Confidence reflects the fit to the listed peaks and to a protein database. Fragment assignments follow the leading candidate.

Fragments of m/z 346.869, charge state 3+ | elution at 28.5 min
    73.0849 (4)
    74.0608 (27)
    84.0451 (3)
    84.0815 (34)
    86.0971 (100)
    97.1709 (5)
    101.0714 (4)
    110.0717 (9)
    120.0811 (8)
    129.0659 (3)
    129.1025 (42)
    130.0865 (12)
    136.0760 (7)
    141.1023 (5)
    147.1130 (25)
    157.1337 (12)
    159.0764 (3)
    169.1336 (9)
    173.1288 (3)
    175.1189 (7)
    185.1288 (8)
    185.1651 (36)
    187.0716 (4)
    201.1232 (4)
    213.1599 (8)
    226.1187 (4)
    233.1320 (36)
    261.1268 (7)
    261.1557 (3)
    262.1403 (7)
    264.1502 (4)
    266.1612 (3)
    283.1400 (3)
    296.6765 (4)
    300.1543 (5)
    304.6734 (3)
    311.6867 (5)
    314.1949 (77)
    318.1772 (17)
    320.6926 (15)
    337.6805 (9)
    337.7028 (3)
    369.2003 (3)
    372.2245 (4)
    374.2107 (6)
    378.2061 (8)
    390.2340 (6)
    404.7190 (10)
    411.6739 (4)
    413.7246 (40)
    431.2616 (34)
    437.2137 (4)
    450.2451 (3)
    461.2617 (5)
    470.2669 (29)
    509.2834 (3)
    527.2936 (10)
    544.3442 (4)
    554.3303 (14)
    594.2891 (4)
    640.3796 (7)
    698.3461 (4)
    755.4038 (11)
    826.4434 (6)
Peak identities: y1 +K at 147.1130; y1 2+ at 74.0608; y2 +D at 262.1403; y3 +K at 390.2340; y4 +H at 527.2936; y4 2+ at 264.1502; y5 +L at 640.3796; y5 2+ at 320.6926; y6 +D at 755.4038; y6 2+ at 378.2061; y7 +A at 826.4434; y7 2+ at 413.7246; y8 2+ +L at 470.2669; b2 +VL at 213.1599; y1-H2O at 129.1025; y1-NH3 at 130.0865; y3-H2O at 372.2245; y4-H2O at 509.2834; y5-H2O 2+ at 311.6867; y6-H2O 2+ at 369.2003; y7-H2O 2+ at 404.7190; y8-H2O 2+ at 461.2617; a2 at 185.1651; int LA-CO at 157.1337; int AD-CO at 159.0764; int LA at 185.1288; int AD at 187.0716; int HK at 266.1612; int LAD at 300.1543; int ADLH at 437.2137; immonium K-NH3 at 84.0815; immonium L/I at 86.0971; immonium H at 110.0717
First choice: VLADLHKDK
Match probability: 99%
Next best: -
Mods: none | Molecular formula: C46H79N13O14 | Share of listed intensity explained: 63% | Backbone bonds with an ion: 8 of 8 | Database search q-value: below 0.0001 | Order not shown by the fragments: none

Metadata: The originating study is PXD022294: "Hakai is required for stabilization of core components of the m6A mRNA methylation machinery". The sample was prepared from Drosophila melanogaster. Experimental condition: strain: S2R+; material: cells; genotype: control knockdown (lacZ dsRNA). Digestion enzyme: trypsin. These are HCD spectra acquired on Q Exactive Plus.